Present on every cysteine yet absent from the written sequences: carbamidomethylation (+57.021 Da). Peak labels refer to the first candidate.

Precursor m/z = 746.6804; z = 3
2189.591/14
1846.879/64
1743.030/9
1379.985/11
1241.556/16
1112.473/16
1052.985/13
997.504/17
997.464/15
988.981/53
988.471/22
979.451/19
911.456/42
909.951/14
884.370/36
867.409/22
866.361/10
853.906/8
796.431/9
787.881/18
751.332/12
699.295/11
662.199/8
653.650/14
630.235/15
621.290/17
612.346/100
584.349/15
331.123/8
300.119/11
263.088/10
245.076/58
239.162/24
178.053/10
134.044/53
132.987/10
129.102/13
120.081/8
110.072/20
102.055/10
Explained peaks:
134.044 y1+ +D
263.088 y2+ +E
699.295 y6+
884.370 y8+ +GQ
997.464 y9+ +L
1112.473 y10+ +D
612.346 b5+
796.431 b7+ +PS
911.456 b8+ +D
1241.556 b11+ +SQD
621.290 b11++
867.409 b16++
1846.879 b17+ +L
988.471 b18++ +E
1052.985 b19++ +E
245.076 y2-H2O+
866.361 y8-H2O+
979.451 y9-H2O+
584.349 a5+
300.119 int. PSD
331.123 int. DSQ
630.235 int. PSDSQD
102.055 immonium E
110.072 immonium H
Candidate: LDRNLPSDSQDLGQHGLEED
Confidence: 0.99
PTMs: none; Calculated monoisotopic mass: 2237.0196 Da; Error: -0.1 ppm; Matched intensity: 72%; Bonds covered: 11 of 19; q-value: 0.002; Organism: Homo sapiens; Observed mass: 2237.019 Da; Residues whose order the peaks leave open: L1-L5, P6-S7, S9-Q10, G13-Q14, H15-G16

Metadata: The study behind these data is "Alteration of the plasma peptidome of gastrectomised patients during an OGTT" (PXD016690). Sample organism: Homo sapiens. Sample conditions: material: blood plasma; extract: acetonitrile precipitation and HLB solid-phase extraction (peptides). Sample preparation did not include digestion with a protease. Analysis was carried out on Q Exactive.